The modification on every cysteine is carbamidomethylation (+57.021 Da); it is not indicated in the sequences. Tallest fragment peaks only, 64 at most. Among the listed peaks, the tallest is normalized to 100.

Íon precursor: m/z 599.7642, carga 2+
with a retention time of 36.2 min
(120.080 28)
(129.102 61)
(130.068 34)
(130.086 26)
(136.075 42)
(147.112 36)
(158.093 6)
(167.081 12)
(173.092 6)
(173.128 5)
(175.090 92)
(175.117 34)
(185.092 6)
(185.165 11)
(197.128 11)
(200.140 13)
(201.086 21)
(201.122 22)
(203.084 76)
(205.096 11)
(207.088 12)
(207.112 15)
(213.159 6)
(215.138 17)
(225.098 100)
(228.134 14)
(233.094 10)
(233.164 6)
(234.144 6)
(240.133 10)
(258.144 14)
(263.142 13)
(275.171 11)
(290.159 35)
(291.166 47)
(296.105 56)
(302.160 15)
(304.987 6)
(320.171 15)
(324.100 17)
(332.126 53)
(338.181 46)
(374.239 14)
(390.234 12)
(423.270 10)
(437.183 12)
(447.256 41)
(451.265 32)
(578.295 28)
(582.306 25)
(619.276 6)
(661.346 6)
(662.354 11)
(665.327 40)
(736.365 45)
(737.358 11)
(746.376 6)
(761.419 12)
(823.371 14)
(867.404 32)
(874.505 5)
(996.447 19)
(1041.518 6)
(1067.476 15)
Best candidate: MAEMASMGVGSK
Conf.: 0.99
Mods: none
Ions assigned: {"y1-H2O": 129.10, "y1-NH3": 130.09, "y1": 147.11, "a2": 175.09, "b2": 203.08, "y2": 234.14, "y3": 291.17, "b3": 332.13, "y4": 390.23, "y5": 447.26, "y6": 578.30, "y7": 665.33, "y8": 736.37, "y9": 867.40, "y10": 996.45, "y11": 1067.48}

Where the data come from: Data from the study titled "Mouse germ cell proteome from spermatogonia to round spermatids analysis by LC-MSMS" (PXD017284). This one is from Mus musculus. Lysis in urea/thiourea/SDS buffer, DTT reduction, IAM alkylation, trypsin digestion; high-pH reversed-phase fractionation into five fractions; Ultimate 3000 nanoLC with Q Exactive HF data-dependent MS/MS. Experimental condition: material: male germ cells; fraction: fraction 2. Digested with trypsin. How were the spectra acquired? On Q Exactive HF, using HCD.